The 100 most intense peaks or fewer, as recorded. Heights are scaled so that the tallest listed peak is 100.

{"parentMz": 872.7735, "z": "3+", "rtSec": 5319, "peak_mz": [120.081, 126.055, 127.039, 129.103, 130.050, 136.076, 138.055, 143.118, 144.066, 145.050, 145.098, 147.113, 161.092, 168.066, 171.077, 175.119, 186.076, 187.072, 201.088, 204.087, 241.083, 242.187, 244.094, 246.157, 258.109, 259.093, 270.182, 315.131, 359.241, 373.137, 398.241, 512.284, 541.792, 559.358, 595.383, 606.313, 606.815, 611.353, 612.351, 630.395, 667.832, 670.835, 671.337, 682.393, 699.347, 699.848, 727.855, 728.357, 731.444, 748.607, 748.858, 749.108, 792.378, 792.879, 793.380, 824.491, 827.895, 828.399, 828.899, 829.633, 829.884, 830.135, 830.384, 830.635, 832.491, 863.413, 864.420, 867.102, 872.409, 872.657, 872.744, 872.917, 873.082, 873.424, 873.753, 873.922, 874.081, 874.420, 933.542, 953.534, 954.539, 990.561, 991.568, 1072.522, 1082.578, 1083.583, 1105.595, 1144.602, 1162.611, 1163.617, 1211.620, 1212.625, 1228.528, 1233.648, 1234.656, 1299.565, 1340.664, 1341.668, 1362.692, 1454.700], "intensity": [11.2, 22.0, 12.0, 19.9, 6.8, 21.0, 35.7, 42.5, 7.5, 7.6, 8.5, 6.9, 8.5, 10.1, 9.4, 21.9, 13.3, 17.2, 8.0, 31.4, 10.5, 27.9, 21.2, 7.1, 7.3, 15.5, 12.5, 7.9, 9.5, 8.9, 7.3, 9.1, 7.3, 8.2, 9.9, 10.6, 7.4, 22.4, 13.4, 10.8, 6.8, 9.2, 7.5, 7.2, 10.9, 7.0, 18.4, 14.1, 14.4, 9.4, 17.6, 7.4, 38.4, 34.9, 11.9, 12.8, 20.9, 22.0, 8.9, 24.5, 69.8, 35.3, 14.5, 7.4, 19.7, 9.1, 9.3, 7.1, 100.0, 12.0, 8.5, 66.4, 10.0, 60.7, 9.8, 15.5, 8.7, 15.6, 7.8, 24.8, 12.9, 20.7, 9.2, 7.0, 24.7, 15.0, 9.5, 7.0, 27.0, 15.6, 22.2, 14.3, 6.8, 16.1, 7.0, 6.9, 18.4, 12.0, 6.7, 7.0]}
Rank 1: [Carbamidomethyl]-LVQNVANNTNEEAGDGTTTATVLAR (good)
PTMs: carbamidomethylation on the N-terminus; Formula: C106H178N34O43; Calculated mass: 2615.2787 Da; Precursor mass error: +7.6 ppm; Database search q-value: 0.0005; Protein: Heat shock protein 60 (101741707, A0A8R2AFV9); Species: Bombyx mori; Neutral mass: 2615.299 Da
Assignments:
143.118,a1
242.187,a2
1162.611,y12
611.353,b5
175.119,y1
244.094,AGD internal
990.561,y10
832.491,y8
1233.648,y13
1163.617,y12 isotope
731.444,y7
612.351,b5 isotope
270.182,b2
630.395,y6
359.241,y3
1105.595,y11
991.568,y10 isotope
512.284,b4
373.137,NEE internal
559.358,y5
933.542,y9
258.109,EAG internal
398.241,b3
682.393,b6
246.157,y2
1454.700,b13
1234.656,y13 isotope
1144.602,y12-H2O
1362.692,y14

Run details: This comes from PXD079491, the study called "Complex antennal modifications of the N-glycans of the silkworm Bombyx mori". organism=Bombyx mori. Recorded for this sample: extract: HILIC glycopeptide enrichment, trypsin in-solution digest. Proteins were subjected to digestion with trypsin. Acquired on Q Exactive HF with HCD.